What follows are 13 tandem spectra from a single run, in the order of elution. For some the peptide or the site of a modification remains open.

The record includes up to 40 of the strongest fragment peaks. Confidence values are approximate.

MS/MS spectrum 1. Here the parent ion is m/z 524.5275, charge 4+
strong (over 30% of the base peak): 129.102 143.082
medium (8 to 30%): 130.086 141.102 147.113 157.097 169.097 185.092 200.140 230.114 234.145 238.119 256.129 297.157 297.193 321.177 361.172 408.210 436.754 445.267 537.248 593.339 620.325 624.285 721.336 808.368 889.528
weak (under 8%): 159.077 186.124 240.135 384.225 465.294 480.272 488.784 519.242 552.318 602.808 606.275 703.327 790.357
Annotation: y1 +K at 147.113 | y2 +S at 234.145 | y3 +S at 321.177 | y4 +S at 408.210 | y5 +E at 537.248 | y6 +S at 624.285 | y7 +P at 721.336 | y7(2+) at 361.172 | y8 +S at 808.368 | b2 +AA at 143.082 | b3 +S at 230.114 | y1-H2O at 129.102 | y1-NH3 at 130.086 | y5-H2O at 519.242 | y6-H2O at 606.275 | y7-H2O at 703.327 | y8-H2O at 790.357 | internal-PA-CO at 141.102 | internal-SP-CO at 157.097 | internal-AS at 159.077 | internal-PA at 169.097 | internal-SP at 185.092 | internal-AK at 200.140 | internal-ASP-H2O at 238.119 | internal-ASP at 256.129 | internal-PAQ at 297.157 | internal-PAK at 297.193 | internal-SPAK at 384.225 | internal-PAKPAQ at 593.339
Candidate peptides:
- AASPAKPAKPAQPASPSESSSK picked at isotope +1, probability 90%
Chemical formula: C89H148N26O32; Calculated monoisotopic mass: 2093.0753 Da; Explained intensity: 87%; From protein: proton-translocating NAD(P)(+) transhydrogenase (pntB, Q73NG4); Protein's organism: Treponema denticola; Measured neutral mass: 2094.081 Da (M+1 peak)

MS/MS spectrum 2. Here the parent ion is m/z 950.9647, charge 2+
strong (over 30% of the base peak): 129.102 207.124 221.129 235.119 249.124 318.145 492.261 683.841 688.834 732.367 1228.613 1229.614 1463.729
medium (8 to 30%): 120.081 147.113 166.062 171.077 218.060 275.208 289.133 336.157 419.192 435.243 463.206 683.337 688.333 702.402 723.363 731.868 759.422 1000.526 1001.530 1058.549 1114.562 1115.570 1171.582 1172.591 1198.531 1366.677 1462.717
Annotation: y1 +K at 147.113 | y2 +K at 275.208 | y3 +C[+57.0215] at 435.243 | y4 +G at 492.261 | y6 +PI at 702.402 | y7 +G at 759.422 | y10 +PGS at 1000.526 | y12 +GG at 1114.562 | y13 +G at 1171.582 | y14 +G at 1228.613 | y15(2+) +H at 683.337 | y16 +P at 1462.717 | y16(2+) at 731.868 | b2 +TF at 249.124 | b3 +S at 336.157 | y1-H2O at 129.102 | y16-NH3(2+) at 723.363 | b3-H2O at 318.145 | b4-H2O at 419.192 | a2 at 221.129 | internal-PH-CO at 207.124 | internal-GC[+57.0215] at 218.060 | internal-PH at 235.119 | internal-C[+57.0215]K at 289.133 | internal-PHGGGG at 463.206 | F immonium at 120.081 | y15(2+) 13C at 683.841 | y16(2+) 13C at 732.367 | y10 13C at 1001.530 | y12 13C at 1115.570 | y13 13C at 1172.591 | y14 13C at 1229.614 | y16 13C at 1463.729
Candidate peptides:
- TFSTPHGGGGPGSGPIGC[+57.0215]KK picked at isotope +2, probability 99%
Chemical formula: C81H127N25O26S; Calculated monoisotopic mass: 1897.9105 Da; Explained intensity: 88%; From protein: Probable glycine dehydrogenase (decarboxylating) subunit 2 (gcvPB, P62031); Protein's organism: Treponema denticola; Measured neutral mass: 1899.915 Da (M+2 peak)

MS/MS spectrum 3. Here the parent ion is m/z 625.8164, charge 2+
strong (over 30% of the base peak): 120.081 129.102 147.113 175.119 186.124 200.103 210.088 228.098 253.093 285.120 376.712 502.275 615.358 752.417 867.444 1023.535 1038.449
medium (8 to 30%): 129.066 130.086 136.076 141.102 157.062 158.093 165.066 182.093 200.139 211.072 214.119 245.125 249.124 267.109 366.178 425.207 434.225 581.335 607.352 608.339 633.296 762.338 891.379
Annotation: y1 +R at 175.119 | y4 +NNV at 502.275 | y5 +I at 615.358 | y6 +H at 752.417 | y6(2+) at 376.712 | y7 +D at 867.444 | y7(2+) at 434.225 | y9 +GV at 1023.535 | b1 +[+42.0106]-N at 157.062 | b2 +A at 228.098 | b3 +G at 285.120 | y1-NH3 at 158.093 | b2-H2O at 210.088 | b2-NH3 at 211.072 | b3-H2O at 267.109 | b4-H2O at 366.178 | a1 at 129.066 | a2 at 200.103 | internal-NV-CO at 186.124 | internal-NV at 214.119 | internal-DH at 253.093
Candidate peptides:
- [+42.0106]-NAGVDHINNVR, probability 80%
Measured neutral mass: 1249.618 Da

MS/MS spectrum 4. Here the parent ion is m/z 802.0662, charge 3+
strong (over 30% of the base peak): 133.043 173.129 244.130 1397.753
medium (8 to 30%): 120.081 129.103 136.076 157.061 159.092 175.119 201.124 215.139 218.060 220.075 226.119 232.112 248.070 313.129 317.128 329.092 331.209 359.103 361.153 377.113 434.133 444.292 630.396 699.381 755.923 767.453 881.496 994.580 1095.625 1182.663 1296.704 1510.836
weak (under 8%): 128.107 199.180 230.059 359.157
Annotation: y1 +R at 175.119 | y3 +GV at 331.209 | y4 +I at 444.292 | y6 +SV at 630.396 | y7 +H at 767.453 | y8 +N at 881.496 | y9 +I at 994.580 | y10 +T at 1095.625 | y11 +S at 1182.663 | y12 +N at 1296.704 | y13 +T at 1397.753 | y13(2+) at 699.381 | y14 +I at 1510.836 | y14(2+) at 755.923 | b2 +SI at 201.124 | b3 +C[+57.0215] at 361.153 | a2 at 173.129 | internal-IT at 215.139 | internal-GC[+57.0215] at 218.060 | internal-C[+57.0215]S-CO at 220.075 | internal-C[+57.0215]S-H2O at 230.059 | internal-C[+57.0215]S at 248.070 | internal-GC[+57.0215]V at 317.128 | internal-C[+57.0215]SE-H2O at 359.103 | internal-C[+57.0215]SE at 377.113 | internal-C[+57.0215]SEG at 434.133 | C(cam) immonium at 133.043
Candidate peptides:
- SIC[+57.0215]SEGC[+57.0215]VITNSTINHSVIGVR picked at isotope +1, probability 99%
Chemical formula: C98H167N31O35S2; Calculated monoisotopic mass: 2402.1682 Da; Explained intensity: 75%; From protein: Glucose-1-phosphate adenylyltransferase (glgC, Q73L30); Protein's organism: Treponema denticola; Measured neutral mass: 2403.177 Da (M+1 peak)

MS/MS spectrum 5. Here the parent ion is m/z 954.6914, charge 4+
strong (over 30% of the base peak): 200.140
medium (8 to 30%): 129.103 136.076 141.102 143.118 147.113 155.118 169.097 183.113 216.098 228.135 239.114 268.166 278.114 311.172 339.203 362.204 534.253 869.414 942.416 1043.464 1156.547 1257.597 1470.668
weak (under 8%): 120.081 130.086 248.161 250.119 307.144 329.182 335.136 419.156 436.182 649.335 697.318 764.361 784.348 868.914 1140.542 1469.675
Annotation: y1 +K at 147.113 | y2 +T at 248.161 | y3 +N at 362.204 | y5 +GD at 534.253 | y6 +Y at 697.318 | y7 +S at 784.348 | y9 +GT at 942.416 | y10 +T at 1043.464 | y11 +I at 1156.547 | y12 +T at 1257.597 | b2 +NI at 228.135 | b3 +T at 329.182 | y1-H2O at 129.103 | y1-NH3 at 130.086 | b3-H2O at 311.172 | a2 at 200.140 | internal-TN at 216.098 | internal-TH at 239.114 | internal-NY-CO at 250.119 | internal-NY at 278.114 | internal-NYG at 335.136 | internal-TNYG at 436.182 | F immonium at 120.081 | Y immonium at 136.076
Candidate peptides:
- NITNYGIFDADTHTVTLDNNNSHTITGTSYGDNTK picked at isotope +1, probability 50%
- NITNYGIFDADTHTVTLDNNN[+0.9840]SHTITGTSYGDNTK, probability 10%
- NITNYGIFDADTHTVTLDN[+0.9840]NNSHTITGTSYGDNTK, probability 10%
- NITNYGIFDADTHTVTLDNN[+0.9840]NSHTITGTSYGDNTK, probability 10%
The 1 Da shift has two readings: isotope or deamidation.
Measured neutral mass: 3814.736 Da (M+1 peak)

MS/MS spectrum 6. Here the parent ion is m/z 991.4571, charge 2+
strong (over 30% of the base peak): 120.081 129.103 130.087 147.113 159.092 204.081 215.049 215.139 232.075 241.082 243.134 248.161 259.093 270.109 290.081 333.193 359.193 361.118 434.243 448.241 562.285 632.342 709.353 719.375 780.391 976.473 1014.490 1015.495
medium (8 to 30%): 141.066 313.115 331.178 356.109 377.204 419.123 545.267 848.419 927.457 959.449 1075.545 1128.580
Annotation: y1 +K at 147.113 | y2 +W at 333.193 | y3 +T at 434.243 | y5 +PT at 632.342 | y6 +S at 719.375 | y7 +E at 848.419 | y8 +Q at 976.473 | y9 +V at 1075.545 | b2 +LE at 243.134 | y1-H2O at 129.103 | y1-NH3 at 130.087 | y8-NH3 at 959.449 | a2 at 215.139 | W immonium at 159.092
Candidate peptides:
- LEENSM[+15.9949]WVQESPTTWK picked at isotope +1, probability 95%
Chemical formula: C87H129N21O30S; Calculated monoisotopic mass: 1979.8935 Da; Explained intensity: 41%; From protein: Rubrerythrin (TDE_0434, Q73QK9); Protein's organism: Treponema denticola; Measured neutral mass: 1980.900 Da (M+1 peak)

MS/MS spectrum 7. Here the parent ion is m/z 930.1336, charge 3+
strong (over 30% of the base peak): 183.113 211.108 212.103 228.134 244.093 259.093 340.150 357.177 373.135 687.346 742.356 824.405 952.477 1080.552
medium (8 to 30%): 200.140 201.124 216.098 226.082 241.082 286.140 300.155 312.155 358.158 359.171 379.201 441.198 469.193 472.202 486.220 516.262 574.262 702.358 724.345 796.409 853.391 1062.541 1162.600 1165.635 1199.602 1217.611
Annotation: y3 +TMK at 379.201 | y4 +H at 516.262 | y6 +PE at 742.356 | y9 +PLQ at 1080.552 | y10 +H at 1217.611 | y16(2+) at 952.477 | b2 +LN at 228.134 | b3 +E at 357.177 | b4 +E at 486.220 | y6-H2O at 724.345 | y7-NH3 at 853.391 | y9-H2O at 1062.541 | y10-H2O at 1199.602 | b2-NH3 at 211.108 | b3-NH3 at 340.150 | b4-NH3 at 469.193 | a2 at 200.140 | internal-PN at 212.103 | internal-TN at 216.098 | internal-NE-H2O at 226.082 | internal-EE-H2O at 241.082 | internal-NE at 244.093 | internal-EE at 259.093 | internal-VAD at 286.140 | internal-EVA at 300.155 | internal-EEV at 358.158 | internal-PNF at 359.171 | internal-NEE at 373.135 | internal-NEEV at 472.202 | internal-PNFTN at 574.262 | internal-PNFTNI at 687.346 | internal-PLQPEH at 702.358
Candidate peptides:
- LNEEVADLPNFTNIHPLQPEHTMK picked at isotope +1, probability 90%
Chemical formula: C123H191N33O39S; Calculated monoisotopic mass: 2786.3698 Da; Explained intensity: 86%; From protein: Probable glycine dehydrogenase (decarboxylating) subunit 2 (gcvPB, P62031); Protein's organism: Treponema denticola; Measured neutral mass: 2787.379 Da (M+1 peak)

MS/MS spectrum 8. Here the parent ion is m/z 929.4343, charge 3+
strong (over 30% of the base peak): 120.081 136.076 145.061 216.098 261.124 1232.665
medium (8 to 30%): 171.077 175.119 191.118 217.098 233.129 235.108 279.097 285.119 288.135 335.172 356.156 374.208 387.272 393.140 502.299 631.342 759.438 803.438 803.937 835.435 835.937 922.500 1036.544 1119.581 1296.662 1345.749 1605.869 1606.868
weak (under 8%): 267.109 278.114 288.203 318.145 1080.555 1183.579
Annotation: y1 +R at 175.119 | y2 +I at 288.203 | y3 +V at 387.272 | y4 +D at 502.299 | y5 +E at 631.342 | y6 +K at 759.438 | y7 +Y at 922.500 | y8 +N at 1036.544 | y9 +M[+15.9949] at 1183.579 | y10 +L at 1296.662 | y13(2+) +PYI at 835.435 | b2 +SG at 145.061 | b3 +A at 216.098 | y9-CH4SO at 1119.581 | y10-CH4SO at 1232.665 | y11-CH4SO at 1345.749 | y13-CH4SO at 1605.869 | y13-CH4SO(2+) at 803.438 | internal-FS-H2O at 217.098 | internal-PY-CO at 233.129 | internal-FS at 235.108 | internal-PY at 261.124 | internal-NY at 278.114 | internal-YD at 279.097 | internal-PYI at 374.208 | internal-GGYD at 393.140 | F immonium at 120.081 | Y immonium at 136.076 | y13-CH4SO(2+) 13C at 803.937 | y13(2+) 13C at 835.937 | y13-CH4SO 13C at 1606.868
Candidate peptides:
- SGAFSAGGYDSDPYILM[+15.9949]NYKEDVIR picked at isotope +2, probability 99%
Chemical formula: C123H182N30O42S; Calculated monoisotopic mass: 2783.2749 Da; Explained intensity: 86%; From protein: Oligopeptidase F (pepF, Q73JD6); Protein's organism: Treponema denticola; Measured neutral mass: 2785.281 Da (M+2 peak)

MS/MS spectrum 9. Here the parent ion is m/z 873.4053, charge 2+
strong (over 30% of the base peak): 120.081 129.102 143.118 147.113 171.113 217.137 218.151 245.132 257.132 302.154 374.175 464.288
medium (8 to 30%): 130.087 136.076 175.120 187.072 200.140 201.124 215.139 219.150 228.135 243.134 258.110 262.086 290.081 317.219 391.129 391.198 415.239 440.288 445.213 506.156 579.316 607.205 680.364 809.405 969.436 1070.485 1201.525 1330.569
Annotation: y1 +K at 147.113 | y2 +A at 218.151 | y3 +V at 317.219 | y4 +F at 464.288 | y5 +D at 579.316 | y6 +T at 680.364 | y7 +E at 809.405 | y8 +C[+57.0215] at 969.436 | y9 +T at 1070.485 | y10 +M at 1201.525 | y11 +E at 1330.569 | b2 +AV at 171.113 | b3 +M at 302.154 | b4 +L at 415.239 | y1-H2O at 129.102 | y1-NH3 at 130.087 | y2-H2O at 200.140 | y2-NH3 at 201.124 | a2 at 143.118 | internal-LE-CO at 215.139 | internal-ML-CO at 217.137 | internal-LE at 243.134 | internal-ML at 245.132 | internal-TC[+57.0215] at 262.086 | internal-C[+57.0215]E at 290.081 | internal-MLE at 374.175 | internal-TC[+57.0215]E at 391.129 | internal-C[+57.0215]ETD at 506.156 | F immonium at 120.081
Candidate peptides:
- AVMLEMTC[+57.0215]ETDFVAK picked at isotope +1, probability 99%
Chemical formula: C74H121N17O25S3; Calculated monoisotopic mass: 1743.7882 Da; Explained intensity: 79%; From protein: Elongation factor Ts (tsf, P61339); Protein's organism: Treponema denticola; Measured neutral mass: 1744.796 Da (M+1 peak)

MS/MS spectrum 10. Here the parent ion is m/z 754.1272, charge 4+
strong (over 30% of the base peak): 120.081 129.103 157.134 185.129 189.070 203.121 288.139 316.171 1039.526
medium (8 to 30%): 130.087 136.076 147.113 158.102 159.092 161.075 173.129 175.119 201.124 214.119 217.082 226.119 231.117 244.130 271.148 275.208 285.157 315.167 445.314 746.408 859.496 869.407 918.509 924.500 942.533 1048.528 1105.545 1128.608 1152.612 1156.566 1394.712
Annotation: y1 +K at 147.113 | y2 +K at 275.208 | y4 +GI at 445.314 | y8 at 918.509 | y12 at 1394.712 | y20(2+) at 1105.545 | b2 +AL at 185.129 | b3 +M at 316.171 | y1-H2O at 129.103 | y1-NH3 at 130.087 | y19-NH3(2+) at 1039.526 | a2 at 157.134 | internal-GM-CO at 161.075 | internal-VT-CO at 173.129 | internal-GM at 189.070 | internal-VT at 201.124 | internal-MV-CO at 203.121 | internal-TD at 217.082 | internal-MV at 231.117 | internal-DK at 244.130 | internal-MVG at 288.139 | F immonium at 120.081 | W immonium at 159.092
Candidate peptides:
- ALMVGMVTDAGTIDDKSFNQGTWEGIKK picked at isotope +1, probability 90%
Chemical formula: C131H210N34O43S2; Calculated monoisotopic mass: 3011.4732 Da; Explained intensity: 72%; From protein: Membrane lipoprotein TmpC, putative (TDE_1950, Q73LB5); Protein's organism: Treponema denticola; Measured neutral mass: 3012.480 Da (M+1 peak)

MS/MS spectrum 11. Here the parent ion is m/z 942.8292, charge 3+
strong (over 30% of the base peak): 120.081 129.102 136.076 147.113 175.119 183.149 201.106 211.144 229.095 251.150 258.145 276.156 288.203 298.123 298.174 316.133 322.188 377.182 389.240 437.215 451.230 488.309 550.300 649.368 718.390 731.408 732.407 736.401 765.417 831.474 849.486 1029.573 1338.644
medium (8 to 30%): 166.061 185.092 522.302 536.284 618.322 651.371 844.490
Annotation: y1 +K at 147.113 | y2 +E at 276.156 | y3 +I at 389.240 | y4 +V at 488.309 | y5 +Y at 651.371 | y6 +N at 765.417 | y11 at 1338.644 | b2 +IH at 251.150 | b3 +A at 322.188 | b4 +E at 451.230 | b5 +V at 550.300 | b6 +V at 649.368 | b7 +S at 736.401 | b8 +L at 849.486 | y1-H2O at 129.102 | y2-H2O at 258.145 | b7-H2O at 718.390 | b8-H2O at 831.474 | a5 at 522.302 | internal-LP-CO at 183.149 | internal-SP at 185.092 | internal-LP at 211.144 | internal-PMS-H2O at 298.123 | internal-SLP at 298.174 | internal-PMS at 316.133 | internal-VNY at 377.182 | internal-HAEV at 437.215 | Y immonium at 136.076
Candidate peptides:
- IHAEVVSLPMSPLLTDEEVNYVIEK picked at isotope +1, probability 99%
Chemical formula: C127H205N29O41S; Calculated monoisotopic mass: 2824.4568 Da; Explained intensity: 77%; From protein: Aminotransferase, DegT/DnrJ/EryC1/StrS family (TDE_1426, Q73MT1); Protein's organism: Treponema denticola; Measured neutral mass: 2825.466 Da (M+1 peak)

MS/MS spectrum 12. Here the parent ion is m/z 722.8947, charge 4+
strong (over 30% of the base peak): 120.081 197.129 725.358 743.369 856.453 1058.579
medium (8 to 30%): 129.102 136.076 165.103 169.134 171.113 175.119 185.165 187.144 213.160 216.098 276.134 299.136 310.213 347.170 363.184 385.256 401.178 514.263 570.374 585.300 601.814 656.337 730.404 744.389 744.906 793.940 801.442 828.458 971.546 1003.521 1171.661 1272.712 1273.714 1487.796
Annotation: y1 +R at 175.119 | y3 +PI at 385.256 | y5 +GK at 570.374 | y6 +C[+57.0215] at 730.404 | y7 +A at 801.442 | y9 +GL at 971.546 | y10 +S at 1058.579 | y11 +I at 1171.661 | y12 +T at 1272.712 | y15(2+) +VSQ at 793.940 | b3 +RED at 401.178 | b4 +I at 514.263 | b5 +A at 585.300 | b6 +A at 656.337 | b7 +S at 743.369 | b8 +I at 856.453 | b9 +F at 1003.521 | b11(2+) +QA at 601.814 | b14 +VVS at 1487.796 | b7-H2O at 725.358 | b7-H2O(2+) at 363.184 | a8 at 828.458 | internal-AV at 171.113 | internal-SQ at 216.098 | internal-FQ at 276.134 | internal-FQA at 347.170 | F immonium at 120.081 | y12 13C at 1273.714
Candidate peptides:
- REDIAASIFQAVVSQTISGLAC[+57.0215]GKPIR picked at isotope +1, probability 99%
Chemical formula: C125H211N37O39S; Calculated monoisotopic mass: 2886.5386 Da; Explained intensity: 76%; From protein: CoA-substrate-specific enzyme activase domain protein (TDE_1695, Q73M16); Protein's organism: Treponema denticola; Measured neutral mass: 2887.550 Da (M+1 peak)

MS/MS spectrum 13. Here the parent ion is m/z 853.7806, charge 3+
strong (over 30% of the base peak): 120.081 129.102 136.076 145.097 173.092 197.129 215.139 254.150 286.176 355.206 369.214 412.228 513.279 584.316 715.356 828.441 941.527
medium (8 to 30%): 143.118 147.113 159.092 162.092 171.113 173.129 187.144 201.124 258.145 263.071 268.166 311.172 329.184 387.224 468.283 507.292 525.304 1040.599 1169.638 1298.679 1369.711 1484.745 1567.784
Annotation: y1 +K at 147.113 | y3 +HA at 355.206 | y4 +G at 412.228 | y5 +T at 513.279 | y6 +A at 584.316 | y7 +M at 715.356 | y8 +I at 828.441 | y9 +L at 941.527 | y10 +V at 1040.599 | y11 +E at 1169.638 | y12 +E at 1298.679 | y13 +A at 1369.711 | y14 +D at 1484.745 | b2 +TA at 173.092 | b3 +L at 286.176 | b4 +T at 387.224 | y1-H2O at 129.102 | y2-NH3 at 201.124 | y15-CH4SO at 1567.784 | b3-H2O at 268.166 | b4-H2O at 369.214 | b5-H2O at 468.283 | b6-H2O at 525.304 | a2 at 145.097 | internal-GI-CO at 143.118 | internal-GI at 171.113 | internal-LT-CO at 187.144 | internal-LT-H2O at 197.129 | internal-LT at 215.139 | internal-TVG at 258.145 | internal-M[+15.9949]D at 263.071 | internal-GIGT at 329.184
Candidate peptides:
- TALTVGIGTIM[+15.9949]DAEEVLIMATGHAK picked at isotope +1, probability 99%
Chemical formula: C110H188N28O37S2; Calculated monoisotopic mass: 2557.3132 Da; Explained intensity: 85%; From protein: Glucosamine-6-phosphate deaminase (nagB, Q73QV6); Protein's organism: Treponema denticola; Measured neutral mass: 2558.320 Da (M+1 peak)

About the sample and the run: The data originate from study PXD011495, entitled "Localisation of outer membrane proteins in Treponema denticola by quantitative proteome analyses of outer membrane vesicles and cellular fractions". Taxonomy: Treponema denticola ATCC 35405. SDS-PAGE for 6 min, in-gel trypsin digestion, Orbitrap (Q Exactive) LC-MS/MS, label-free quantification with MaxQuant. Sample conditions: strain: ATCC 35405. The enzyme used for digestion was trypsin. Setup: Q Exactive, HCD.